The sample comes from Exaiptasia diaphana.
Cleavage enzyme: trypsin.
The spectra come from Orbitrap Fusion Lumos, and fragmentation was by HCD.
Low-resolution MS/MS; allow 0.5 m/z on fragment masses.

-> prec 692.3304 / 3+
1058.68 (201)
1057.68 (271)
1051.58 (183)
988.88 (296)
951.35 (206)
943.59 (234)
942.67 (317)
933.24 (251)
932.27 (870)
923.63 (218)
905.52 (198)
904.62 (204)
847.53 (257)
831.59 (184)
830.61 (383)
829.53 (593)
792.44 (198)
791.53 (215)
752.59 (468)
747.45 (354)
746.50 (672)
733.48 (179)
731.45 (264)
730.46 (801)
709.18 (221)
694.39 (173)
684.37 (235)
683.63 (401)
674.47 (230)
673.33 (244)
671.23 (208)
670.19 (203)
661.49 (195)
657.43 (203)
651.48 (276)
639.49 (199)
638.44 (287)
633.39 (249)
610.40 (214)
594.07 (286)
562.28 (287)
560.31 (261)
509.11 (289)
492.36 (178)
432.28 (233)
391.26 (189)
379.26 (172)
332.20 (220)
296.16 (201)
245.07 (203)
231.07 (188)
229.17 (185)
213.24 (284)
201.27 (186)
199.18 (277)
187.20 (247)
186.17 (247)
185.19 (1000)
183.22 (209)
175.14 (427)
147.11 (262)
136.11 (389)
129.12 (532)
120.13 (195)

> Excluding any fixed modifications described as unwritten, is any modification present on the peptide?
No, none to report.

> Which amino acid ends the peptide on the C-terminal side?
Arginine (R).

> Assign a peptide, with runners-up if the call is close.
{"VLDDESDDEDIVGLKQER": "confident"}

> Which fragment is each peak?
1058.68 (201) y9 isotope
1057.68 (271) y9
1051.58 (183) none
988.88 (296) none
951.35 (206) none
943.59 (234) y8 isotope
942.67 (317) y8
933.24 (251) none
932.27 (870) y16 2+
923.63 (218) none
905.52 (198) none
904.62 (204) none
847.53 (257) none
831.59 (184) none
830.61 (383) y7 isotope
829.53 (593) y7
792.44 (198) none
791.53 (215) none
752.59 (468) y13 2+
747.45 (354) none
746.50 (672) none
733.48 (179) none
731.45 (264) y6 isotope
730.46 (801) y6
709.18 (221) y12 2+
694.39 (173) none
684.37 (235) none
683.63 (401) none
674.47 (230) none
673.33 (244) b12 2+ or y5
671.23 (208) none
670.19 (203) none
661.49 (195) none
657.43 (203) none
651.48 (276) y11 2+
639.49 (199) none
638.44 (287) none
633.39 (249) none
610.40 (214) none
594.07 (286) y10 2+
562.28 (287) none
560.31 (261) y4
509.11 (289) none
492.36 (178) none
432.28 (233) y3
391.26 (189) none
379.26 (172) none
332.20 (220) none
296.16 (201) none
245.07 (203) none
231.07 (188) none
229.17 (185) none
213.24 (284) b2
201.27 (186) none
199.18 (277) none
187.20 (247) none
186.17 (247) none
185.19 (1000) a2
183.22 (209) none
175.14 (427) y1
147.11 (262) none
136.11 (389) none
129.12 (532) none
120.13 (195) none

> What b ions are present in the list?
b2.

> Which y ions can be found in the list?
y1, y3, y4, y6, y7, y8, y9, y10, y11, y12, y13 and y16.

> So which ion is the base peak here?
m/z 185.19 is labelled a2, which refers to the first 2 residues (VL), charge 1+, minus CO.

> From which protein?
Uncharacterized protein (A0A913XZA3), residues 435 to 452.